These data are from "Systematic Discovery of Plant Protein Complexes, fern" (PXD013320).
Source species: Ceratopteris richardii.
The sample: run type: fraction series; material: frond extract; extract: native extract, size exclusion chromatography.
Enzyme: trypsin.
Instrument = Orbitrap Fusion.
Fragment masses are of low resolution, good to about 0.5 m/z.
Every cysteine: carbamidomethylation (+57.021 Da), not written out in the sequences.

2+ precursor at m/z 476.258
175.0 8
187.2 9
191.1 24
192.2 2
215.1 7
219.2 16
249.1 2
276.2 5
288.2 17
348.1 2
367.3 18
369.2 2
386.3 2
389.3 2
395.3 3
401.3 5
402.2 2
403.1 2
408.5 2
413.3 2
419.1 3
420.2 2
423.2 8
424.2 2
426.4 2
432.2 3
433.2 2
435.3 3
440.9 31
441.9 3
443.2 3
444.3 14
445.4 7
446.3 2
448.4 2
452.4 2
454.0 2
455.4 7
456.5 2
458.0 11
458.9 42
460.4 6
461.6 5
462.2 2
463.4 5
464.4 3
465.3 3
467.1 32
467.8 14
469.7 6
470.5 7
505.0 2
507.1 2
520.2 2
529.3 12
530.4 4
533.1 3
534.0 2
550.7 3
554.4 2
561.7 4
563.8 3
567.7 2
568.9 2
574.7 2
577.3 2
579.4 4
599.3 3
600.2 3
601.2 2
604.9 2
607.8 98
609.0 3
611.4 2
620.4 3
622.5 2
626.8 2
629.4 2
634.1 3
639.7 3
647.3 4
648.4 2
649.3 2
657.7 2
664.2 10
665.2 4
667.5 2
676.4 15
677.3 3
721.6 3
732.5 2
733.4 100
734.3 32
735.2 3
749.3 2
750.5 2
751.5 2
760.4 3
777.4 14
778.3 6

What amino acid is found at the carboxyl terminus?
Arginine, written R.

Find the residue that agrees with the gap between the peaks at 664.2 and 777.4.
The spacing comes out at 113.2. That corresponds to leucine or isoleucine (L/I), residue mass 113.1.

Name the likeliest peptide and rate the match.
{"AFGM(ox)QLLR": 0.99}

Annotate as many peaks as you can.
y1 at 175.0; y2 at 288.2; y3 at 401.3; y4 at 529.3; y5 at 676.4; y6 at 733.4; y6++ at 367.3; y7++ at 440.9; b2 at 219.2; b3 at 276.2; b4 at 423.2; b6 at 664.2; b7 at 777.4; b6-NH3 at 647.3; b7-NH3 at 760.4; a2 at 191.1; precursor-H2O++ at 467.1; b4 iso1 at 424.2; y4 iso1 at 530.4; b6-NH3 iso1 at 648.4; b6 iso1 at 665.2; y5 iso1 at 677.3; y6 iso1 at 734.3; b7 iso1 at 778.3

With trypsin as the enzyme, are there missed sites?
None were missed.

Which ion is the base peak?
The peak at m/z 733.4 belongs to y6, i.e. the last 6 residues (GMQLLR), charge 1+.

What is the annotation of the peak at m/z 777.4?
Assignment for m/z 777.4: b7, i.e. the first 7 residues (AFGMQLL), charge 1+.

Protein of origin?
lactoylglutathione lyase (KP509_11G053000, A0A8T2TPW3), residues 81 to 88.